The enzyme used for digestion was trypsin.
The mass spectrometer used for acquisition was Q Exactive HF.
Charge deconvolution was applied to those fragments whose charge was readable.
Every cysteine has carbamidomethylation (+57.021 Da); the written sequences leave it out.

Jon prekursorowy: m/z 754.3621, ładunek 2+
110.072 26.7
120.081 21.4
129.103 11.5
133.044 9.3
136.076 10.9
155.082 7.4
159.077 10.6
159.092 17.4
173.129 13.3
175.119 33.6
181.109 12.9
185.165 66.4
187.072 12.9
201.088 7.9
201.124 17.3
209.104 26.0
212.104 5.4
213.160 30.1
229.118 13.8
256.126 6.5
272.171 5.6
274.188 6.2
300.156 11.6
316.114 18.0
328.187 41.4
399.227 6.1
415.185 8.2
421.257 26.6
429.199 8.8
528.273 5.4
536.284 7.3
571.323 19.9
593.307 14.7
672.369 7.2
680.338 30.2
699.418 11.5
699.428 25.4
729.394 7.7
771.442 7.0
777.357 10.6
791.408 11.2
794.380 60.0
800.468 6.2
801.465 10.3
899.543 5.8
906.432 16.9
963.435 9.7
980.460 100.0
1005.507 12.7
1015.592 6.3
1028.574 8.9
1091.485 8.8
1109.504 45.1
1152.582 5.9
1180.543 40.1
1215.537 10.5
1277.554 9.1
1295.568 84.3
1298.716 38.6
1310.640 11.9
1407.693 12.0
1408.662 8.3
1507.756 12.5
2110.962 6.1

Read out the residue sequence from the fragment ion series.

The 2+ precursor at m/z 754.3621 corresponds to a neutral mass of 1506.710 Da.

The y ions, taken from the C-terminus, build up from water plus a proton (19.018):
y1 175.119: +156.101 = R
y2 274.188: +99.069 = V
y3 421.257: +147.069 = F
y4 536.284: +115.027 = D
y5 593.307: +57.023 = G
y6 680.338: +87.031 = S
y7 794.380: +114.042 = N
y8 980.460: +186.080 = W
y9 1109.504: +129.044 = E
y10 1180.543: +71.039 = A
y11 1295.568: +115.025 = D
y12 1408.662: +113.094 = L/I
From: last y ion; to: whole peptide (MH+); difference: 99.05 = V

b series read N-terminus first; origin at a proton (1.007):
b2 213.160: +212.153 = a gap consistent with L/I + V
b3 328.187: +115.027 = D
b4 399.227: +71.040 = A
b5 528.273: +129.046 = E

Matched to VLDAEWNSGDFVR, 1506.710 Da calc. The mass differences alone cannot distinguish L from I.

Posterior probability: 0.99
Ion assignments:
175.119 y1+
274.188 y2+
421.257 y3+
536.284 y4+
593.307 y5+
680.338 y6+
794.380 y7+
980.460 y8+
1109.504 y9+
1180.543 y10+
1295.568 y11+
1408.662 y12+
213.160 b2+
328.187 b3+
399.227 b4+
528.273 b5+
777.357 y7-NH3+
963.435 y8-NH3+
1091.485 y9-H2O+
1277.554 y11-H2O+
185.165 a2+
159.077 int. DA-CO
187.072 int. DA
201.088 int. AE
201.124 int. LD-CO
229.118 int. LD
300.156 int. LDA
316.114 int. DAE
429.199 int. LDAE
120.081 immonium F
159.092 immonium W